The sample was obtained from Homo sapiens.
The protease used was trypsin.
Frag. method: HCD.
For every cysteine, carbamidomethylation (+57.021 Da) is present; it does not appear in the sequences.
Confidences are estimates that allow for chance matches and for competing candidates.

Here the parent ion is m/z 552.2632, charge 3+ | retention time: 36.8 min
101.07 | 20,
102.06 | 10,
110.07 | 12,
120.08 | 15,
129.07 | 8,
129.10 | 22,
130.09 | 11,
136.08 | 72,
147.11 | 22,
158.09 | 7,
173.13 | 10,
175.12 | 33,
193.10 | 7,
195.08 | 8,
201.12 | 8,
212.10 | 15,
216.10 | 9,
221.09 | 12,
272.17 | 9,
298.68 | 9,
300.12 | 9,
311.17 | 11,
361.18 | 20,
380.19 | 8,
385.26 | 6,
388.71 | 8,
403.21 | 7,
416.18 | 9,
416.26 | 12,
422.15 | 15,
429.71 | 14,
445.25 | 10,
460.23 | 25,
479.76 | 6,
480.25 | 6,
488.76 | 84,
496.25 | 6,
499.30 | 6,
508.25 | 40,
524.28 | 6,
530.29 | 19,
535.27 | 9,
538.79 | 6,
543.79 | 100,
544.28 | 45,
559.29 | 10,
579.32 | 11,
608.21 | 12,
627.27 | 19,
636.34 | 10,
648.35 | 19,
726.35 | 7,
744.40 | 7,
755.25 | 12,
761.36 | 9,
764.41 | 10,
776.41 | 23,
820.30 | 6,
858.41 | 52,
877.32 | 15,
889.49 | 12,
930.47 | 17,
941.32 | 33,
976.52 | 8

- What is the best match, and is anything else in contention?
  TDGAAPNVAPSDVGGGGGR
Probability: 99%
Runners-up: none

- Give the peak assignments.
  y1 175.12
y5 403.21
y6 460.23
y7 559.29
y9 761.36
y10 858.41
y10^2 429.71
b5 416.18
b7 627.27
b8 726.35
y1-17 158.09

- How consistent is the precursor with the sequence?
  Against the calculated m/z of 552.2642, the error is -1.8 ppm.

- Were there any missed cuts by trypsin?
  None were missed.

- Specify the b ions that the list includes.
  b5, b7 and b8.

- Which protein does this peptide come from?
  Contactin-1 (CNTN1, Q12860), residues 701 to 719.